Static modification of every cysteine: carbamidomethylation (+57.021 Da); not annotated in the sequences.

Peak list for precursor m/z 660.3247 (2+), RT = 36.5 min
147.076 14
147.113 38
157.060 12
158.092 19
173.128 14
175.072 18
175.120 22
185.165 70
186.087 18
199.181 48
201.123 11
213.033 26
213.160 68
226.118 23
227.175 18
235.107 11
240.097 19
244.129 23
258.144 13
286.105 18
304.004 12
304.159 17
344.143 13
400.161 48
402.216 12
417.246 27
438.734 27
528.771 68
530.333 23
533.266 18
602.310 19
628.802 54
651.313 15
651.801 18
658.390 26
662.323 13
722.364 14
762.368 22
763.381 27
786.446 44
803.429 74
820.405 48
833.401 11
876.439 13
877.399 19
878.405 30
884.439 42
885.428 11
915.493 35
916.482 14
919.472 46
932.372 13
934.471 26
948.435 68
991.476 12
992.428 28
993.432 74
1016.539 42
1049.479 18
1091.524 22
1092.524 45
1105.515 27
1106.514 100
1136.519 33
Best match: SSETEQQLLER - 0.99
Mods: none
Share of listed intensity explained: 17%
Protein: Ciliary rootlet coiled-coil, rootletin (CROCC, E1BBS9)
Species: Bos taurus
Measured neutral mass: 1318.635 Da
Residues the ladder does not order: none
Assignments:
175.12: y1
304.16: y2
417.25: y3
530.33: y4
658.39: y5
786.45: y6
915.49: y7
1016.54: y8
175.07: b2
158.09: y1-17
157.06: b2-18
286.11: b3-18
147.08: a2
Probably co-isolated: VLLDDTQSEAAR, charge 2, m/z 659.34; its peaks: b2 213.16, y5 533.27, y8 877.40, y9 992.43, y10 1105.52

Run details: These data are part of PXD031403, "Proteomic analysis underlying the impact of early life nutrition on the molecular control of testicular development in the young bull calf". Origin (species): Bos taurus. The protease here was trypsin. Instrument and fragmentation method: Q Exactive, HCD.